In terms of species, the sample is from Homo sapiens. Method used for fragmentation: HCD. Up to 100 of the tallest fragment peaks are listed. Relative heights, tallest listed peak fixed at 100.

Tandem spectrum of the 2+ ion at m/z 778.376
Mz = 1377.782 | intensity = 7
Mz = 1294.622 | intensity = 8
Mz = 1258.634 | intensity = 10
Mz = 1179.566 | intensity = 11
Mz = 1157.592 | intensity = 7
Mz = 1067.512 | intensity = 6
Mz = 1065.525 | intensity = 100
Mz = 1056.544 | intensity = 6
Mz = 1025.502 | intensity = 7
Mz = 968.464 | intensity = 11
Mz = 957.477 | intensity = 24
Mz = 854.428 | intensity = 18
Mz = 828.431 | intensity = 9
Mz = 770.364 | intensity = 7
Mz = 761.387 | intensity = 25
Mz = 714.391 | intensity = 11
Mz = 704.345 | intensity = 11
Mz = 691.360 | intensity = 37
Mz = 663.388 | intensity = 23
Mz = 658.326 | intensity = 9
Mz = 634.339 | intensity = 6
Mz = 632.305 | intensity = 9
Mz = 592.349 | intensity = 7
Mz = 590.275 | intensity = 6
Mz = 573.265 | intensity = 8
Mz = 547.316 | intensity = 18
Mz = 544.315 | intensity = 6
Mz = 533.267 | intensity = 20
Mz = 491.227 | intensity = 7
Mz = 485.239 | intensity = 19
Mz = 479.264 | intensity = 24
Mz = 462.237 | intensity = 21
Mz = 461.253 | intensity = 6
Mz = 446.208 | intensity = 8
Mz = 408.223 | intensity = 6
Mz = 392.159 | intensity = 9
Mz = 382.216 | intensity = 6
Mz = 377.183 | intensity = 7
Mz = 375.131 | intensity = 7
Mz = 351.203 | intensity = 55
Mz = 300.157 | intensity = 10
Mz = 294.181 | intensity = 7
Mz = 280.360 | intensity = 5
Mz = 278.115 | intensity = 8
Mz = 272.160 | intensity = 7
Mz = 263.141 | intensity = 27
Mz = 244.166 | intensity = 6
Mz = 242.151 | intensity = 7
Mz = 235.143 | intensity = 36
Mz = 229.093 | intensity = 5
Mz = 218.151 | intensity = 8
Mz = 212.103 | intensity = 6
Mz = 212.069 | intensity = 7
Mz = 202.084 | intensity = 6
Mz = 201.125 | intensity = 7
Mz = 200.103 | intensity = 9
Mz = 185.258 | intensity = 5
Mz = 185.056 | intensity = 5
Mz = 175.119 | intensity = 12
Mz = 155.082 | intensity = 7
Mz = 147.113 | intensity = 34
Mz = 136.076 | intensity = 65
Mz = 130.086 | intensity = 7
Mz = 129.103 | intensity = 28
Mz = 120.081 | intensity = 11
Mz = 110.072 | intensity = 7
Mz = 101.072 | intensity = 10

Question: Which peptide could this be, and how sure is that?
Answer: VYNNPNYGSSELAK, confident

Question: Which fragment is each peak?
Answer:
147.113 y1
218.151 y2
547.316 y5
634.339 y6
691.360 y7
854.428 y8
968.464 y9
1065.525 y10
533.267 y10++
1179.566 y11
590.275 y11++
263.141 b2
377.183 b3
491.227 b4
129.103 y1-H2O
130.086 y1-NH3
201.125 y2-NH3
235.143 a2
212.103 int NP
229.093 int NN
278.115 int YN
392.159 int YNN
136.076 imm Y